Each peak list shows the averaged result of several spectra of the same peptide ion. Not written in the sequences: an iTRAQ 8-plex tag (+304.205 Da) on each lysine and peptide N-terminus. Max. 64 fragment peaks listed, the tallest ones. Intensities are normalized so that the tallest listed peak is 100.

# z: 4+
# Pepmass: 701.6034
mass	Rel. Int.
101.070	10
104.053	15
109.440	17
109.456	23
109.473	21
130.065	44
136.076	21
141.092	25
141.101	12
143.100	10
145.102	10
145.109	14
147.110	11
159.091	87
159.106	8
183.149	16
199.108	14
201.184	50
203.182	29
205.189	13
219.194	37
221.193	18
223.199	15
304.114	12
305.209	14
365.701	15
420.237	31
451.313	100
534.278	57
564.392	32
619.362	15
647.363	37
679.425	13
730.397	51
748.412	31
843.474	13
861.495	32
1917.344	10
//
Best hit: DNLTLWTSDMQDDVADDIK
Probability: 0.90
Other contenders: -
Modified residues: only the fixed ones
Theoretical neutral mass: 2802.3843 Da
Cleavages seen: 8 of 18
Order taken from the database: W6-D16
Assignments: 451.31 y1 +K, 564.39 y2 +I, 679.43 y3 +D, 420.24 b1 +D, 534.28 b2 +N, 647.36 b3 +L, 748.41 b4 +T, 861.50 b5 +L, 730.40 b4-H2O, 843.47 b5-H2O, 619.36 a3, 304.11 int(TSD), 101.07 immonium Q, 104.05 immonium M, 159.09 immonium W, 305.21 intact tag

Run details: The sample originates from Arabidopsis thaliana. The fragments were produced by HCD.